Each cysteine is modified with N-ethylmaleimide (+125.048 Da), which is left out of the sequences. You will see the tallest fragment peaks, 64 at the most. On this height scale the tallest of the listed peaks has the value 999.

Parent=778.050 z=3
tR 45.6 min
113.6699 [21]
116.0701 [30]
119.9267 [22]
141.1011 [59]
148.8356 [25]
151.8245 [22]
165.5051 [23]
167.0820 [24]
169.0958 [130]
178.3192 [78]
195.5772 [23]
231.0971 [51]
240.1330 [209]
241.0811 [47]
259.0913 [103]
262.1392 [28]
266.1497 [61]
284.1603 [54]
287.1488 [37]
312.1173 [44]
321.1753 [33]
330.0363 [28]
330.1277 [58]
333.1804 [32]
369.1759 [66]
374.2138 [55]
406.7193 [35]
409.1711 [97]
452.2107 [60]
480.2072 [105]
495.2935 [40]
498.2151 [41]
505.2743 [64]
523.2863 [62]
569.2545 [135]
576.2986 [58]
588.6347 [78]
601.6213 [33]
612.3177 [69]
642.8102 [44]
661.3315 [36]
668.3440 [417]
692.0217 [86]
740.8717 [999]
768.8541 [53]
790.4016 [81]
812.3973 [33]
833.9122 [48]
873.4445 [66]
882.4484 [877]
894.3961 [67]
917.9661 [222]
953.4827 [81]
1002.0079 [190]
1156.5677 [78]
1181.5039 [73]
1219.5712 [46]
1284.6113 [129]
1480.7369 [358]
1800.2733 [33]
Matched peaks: 262.1392 is y2; 333.1804 is y3; 576.2986 is y6; 406.7193 is y8 2+; 1156.5677 is y12; 1284.6113 is y14; 642.8102 is y14 2+; 1480.7369 is y16; 740.8717 is y16 2+; 790.4016 is y17 2+; 833.9122 is y18 2+; 882.4484 is y19 2+; 917.9661 is y20 2+; 953.4827 is y21 2+; 1002.0079 is y22 2+; 668.3440 is y22 3+; 692.0217 is y23 3+; 259.0913 is b2; 330.1277 is b3; 498.2151 is b5; 569.2545 is b6; 873.4445 is y19-H2O 2+; 241.0811 is b2-H2O; 312.1173 is b3-H2O; 409.1711 is b4-H2O; 480.2072 is b5-H2O; 231.0971 is a2; 141.1011 is int AP-CO; 169.0958 is int AP; 240.1330 is int APA; 266.1497 is int PSV-H2O; 284.1603 is int PSV; 369.1759 is int EAPA; 523.2863 is int PAAPSV
Top candidate: EEAPAAPSVPVGAGSEAHVTAAADK (0.99)
Modified residues: none; Calculated monoisotopic mass: 2331.1343 Da; Matched intensity: 82%; Bond coverage: 14 of 24; Measured neutral mass: 2331.128 Da; Residues whose order the peaks leave open: P10-V11, G12-A13, G14-A17, H18-V19, T20-A22, D24-K25

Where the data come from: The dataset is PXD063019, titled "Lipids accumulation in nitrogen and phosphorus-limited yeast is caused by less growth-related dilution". Organisms in this study: Yarrowia lipolytica and Rhodotorula toruloides. The sample: strain: IFO0880; material: cells; method: label-free data-dependent acquisition, Orbitrap Fusion Lumos. Digestion: trypsin. Spectra were acquired by HCD fragmentation.